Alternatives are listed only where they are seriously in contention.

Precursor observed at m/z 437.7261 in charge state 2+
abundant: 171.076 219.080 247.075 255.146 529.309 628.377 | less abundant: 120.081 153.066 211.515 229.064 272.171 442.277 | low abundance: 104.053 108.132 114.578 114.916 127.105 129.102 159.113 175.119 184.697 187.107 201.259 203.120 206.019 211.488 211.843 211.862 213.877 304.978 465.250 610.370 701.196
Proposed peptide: DMVSGLPR
ID confidence: firm
Modified residues: none
Chemical formula: C36H63N11O12S
Calculated mass: 873.4378 Da
Precursor error: -0.2 ppm
Intensity explained: 74%
Cleavages seen: 5 of 7
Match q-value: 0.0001
Protein: Cell shape-determining protein Mbl (mbl, P39751)
Protein positions: 228-235
Matched peaks: 175.12 y1, 272.17 y2, 442.28 y4, 529.31 y5, 628.38 y6, 247.08 b2, 255.15 y2-NH3, 610.37 y6-H2O, 229.06 b2-H2O, 219.08 a2, 159.11 internal VS-CO, 187.11 internal VS, 104.05 Imm-M

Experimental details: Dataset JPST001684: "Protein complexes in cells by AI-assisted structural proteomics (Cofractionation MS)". The sample is from Bacillus subtilis subsp. subtilis str. 168. The sample: strain: 168. The protein sample was treated with trypsin for digestion. Tandem mass spectra were obtained on Q Exactive.